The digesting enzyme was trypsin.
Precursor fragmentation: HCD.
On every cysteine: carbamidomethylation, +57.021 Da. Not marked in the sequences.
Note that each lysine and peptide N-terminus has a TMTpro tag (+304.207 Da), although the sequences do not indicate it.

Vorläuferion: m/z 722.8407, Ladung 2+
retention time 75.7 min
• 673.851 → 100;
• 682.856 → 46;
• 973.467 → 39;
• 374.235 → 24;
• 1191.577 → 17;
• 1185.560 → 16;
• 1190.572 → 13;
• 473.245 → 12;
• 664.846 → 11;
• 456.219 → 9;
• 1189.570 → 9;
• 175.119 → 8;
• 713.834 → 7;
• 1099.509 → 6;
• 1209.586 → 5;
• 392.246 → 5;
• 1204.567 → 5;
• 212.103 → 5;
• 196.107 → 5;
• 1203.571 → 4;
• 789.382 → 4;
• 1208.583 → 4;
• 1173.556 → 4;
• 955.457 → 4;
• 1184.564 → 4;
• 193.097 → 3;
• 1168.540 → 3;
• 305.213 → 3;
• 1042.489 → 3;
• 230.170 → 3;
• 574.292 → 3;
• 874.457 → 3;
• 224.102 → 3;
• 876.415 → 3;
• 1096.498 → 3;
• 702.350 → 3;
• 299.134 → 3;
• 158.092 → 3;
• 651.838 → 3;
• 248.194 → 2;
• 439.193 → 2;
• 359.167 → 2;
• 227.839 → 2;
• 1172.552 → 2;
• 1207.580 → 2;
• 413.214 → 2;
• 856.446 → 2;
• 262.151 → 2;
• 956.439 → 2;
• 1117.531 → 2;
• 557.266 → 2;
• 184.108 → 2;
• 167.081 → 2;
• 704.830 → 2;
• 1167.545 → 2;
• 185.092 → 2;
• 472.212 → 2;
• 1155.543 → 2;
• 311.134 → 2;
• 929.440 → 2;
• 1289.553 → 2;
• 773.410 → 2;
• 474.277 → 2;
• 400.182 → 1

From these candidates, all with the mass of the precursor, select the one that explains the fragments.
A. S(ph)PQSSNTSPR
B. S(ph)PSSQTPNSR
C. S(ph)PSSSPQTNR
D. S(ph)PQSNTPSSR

B, peptide S(ph)PSSQTPNSR. Ion matches (b and y): 5 for A, 9 for B, 6 for C and 6 for D.

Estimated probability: 99%
Assignments: parent-H3PO4^2+ 673.851; y9 973.467; y4 473.245; y4-NH3 456.219; y1 175.119; parent-H2O^2+ 713.834; int(PN) 212.103; y7 789.382; y9-H2O 955.457; cleaved tag 305.213; y5 574.292; b6-H3PO4 874.457; y8 876.415; y6 702.350; int(PNS) 299.134; y1-NH3 158.092; y3-NH3 359.167; y2 262.151; y9-NH3 956.439; y5-NH3 557.266; int(PN-CO) 184.108; int(PS-H2O) 167.081; int(PS) 185.092; b1 472.212; b5-H3PO4 773.410; int(PSSQ) 400.182